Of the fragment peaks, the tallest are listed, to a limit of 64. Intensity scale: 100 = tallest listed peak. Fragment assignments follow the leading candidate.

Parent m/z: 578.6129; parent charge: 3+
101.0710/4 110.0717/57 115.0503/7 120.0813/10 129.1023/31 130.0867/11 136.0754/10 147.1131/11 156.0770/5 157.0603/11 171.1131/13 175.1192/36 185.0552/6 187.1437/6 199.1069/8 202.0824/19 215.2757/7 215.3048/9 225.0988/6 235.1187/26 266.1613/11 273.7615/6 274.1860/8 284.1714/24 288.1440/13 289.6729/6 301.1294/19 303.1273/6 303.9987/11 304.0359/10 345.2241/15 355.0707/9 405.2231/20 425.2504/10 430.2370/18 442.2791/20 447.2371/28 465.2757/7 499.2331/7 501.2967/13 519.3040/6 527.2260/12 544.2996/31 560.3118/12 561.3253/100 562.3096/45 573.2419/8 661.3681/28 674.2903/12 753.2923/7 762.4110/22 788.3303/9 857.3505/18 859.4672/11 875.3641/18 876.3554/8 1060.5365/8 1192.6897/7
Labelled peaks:
147.1131,y1 +K
284.1714,y2 +H
447.2371,y3 +Y
560.3118,y4 +I
661.3681,y5 +T
762.4110,y6 +T
859.4672,y7 +P
430.2370,y7 2+
1060.5365,y10 +GGS
202.0824,b2 +SN
303.1273,b3 +T
527.2260,b5 +SH
674.2903,b6 +F
788.3303,b8 +GG
875.3641,b9 +S
129.1023,y1-H2O
130.0867,y1-NH3
266.1613,y2-H2O
185.0552,b2-NH3
857.3505,b9-H2O
110.0717,H immonium
120.0813,F immonium
136.0754,Y immonium
Best candidate: SNTSHFGGSPTTIYHK
Confidence in the match: 99%
Modifications: none | Elemental formula: C76H112N22O25 | Monoisotopic mass: 1732.8169 Da | Matched intensity: 43% | Residues the ladder does not order: S1-N2, S4-H5

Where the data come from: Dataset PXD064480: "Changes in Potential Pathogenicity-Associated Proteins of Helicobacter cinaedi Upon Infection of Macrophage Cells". Sample organism: Helicobacter cinaedi CCUG 18818 = ATCC BAA-847. Sample conditions: strain: ATCC BAA-847. Digestion: trypsin. The instrument in this experiment was Q Exactive HF.